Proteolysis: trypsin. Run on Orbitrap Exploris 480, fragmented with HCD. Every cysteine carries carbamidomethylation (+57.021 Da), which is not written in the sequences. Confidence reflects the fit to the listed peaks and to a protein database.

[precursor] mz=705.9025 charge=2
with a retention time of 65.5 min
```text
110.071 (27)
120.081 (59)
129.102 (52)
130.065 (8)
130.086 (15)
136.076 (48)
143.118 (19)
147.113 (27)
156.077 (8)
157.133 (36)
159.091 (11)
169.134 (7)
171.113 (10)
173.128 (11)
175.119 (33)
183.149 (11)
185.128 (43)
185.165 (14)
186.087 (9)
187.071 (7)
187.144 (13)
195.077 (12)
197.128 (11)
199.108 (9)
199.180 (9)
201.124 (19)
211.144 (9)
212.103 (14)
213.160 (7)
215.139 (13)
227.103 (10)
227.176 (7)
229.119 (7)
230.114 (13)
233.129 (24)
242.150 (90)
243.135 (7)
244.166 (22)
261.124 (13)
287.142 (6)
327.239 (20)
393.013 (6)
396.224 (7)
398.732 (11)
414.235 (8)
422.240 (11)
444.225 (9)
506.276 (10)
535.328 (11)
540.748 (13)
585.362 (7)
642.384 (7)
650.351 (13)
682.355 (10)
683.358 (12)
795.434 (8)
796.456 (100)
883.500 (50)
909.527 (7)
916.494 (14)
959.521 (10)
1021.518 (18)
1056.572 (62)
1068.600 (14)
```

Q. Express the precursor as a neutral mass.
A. A neutral mass of 1409.790 Da follows from (m/z − 1.00728) × 2.

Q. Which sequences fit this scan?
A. {"ALGLPYPGGPIIDK": "99%"}

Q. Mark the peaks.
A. 147.113 = y1 +K, 585.362 = y5, 642.384 = y6 +G, 796.456 = y8 +PG, 398.732 = y8^2, 959.521 = y9 +Y, 1056.572 = y10 +P, 185.128 = b2 +AL, 242.150 = b3 +G, 129.102 = y1-H2O, 130.086 = y1-NH3, 157.133 = a2, 212.103 = int. PGG, 422.240 = int. PGGPI, 535.328 = int. PGGPII, 136.076 = Y immonium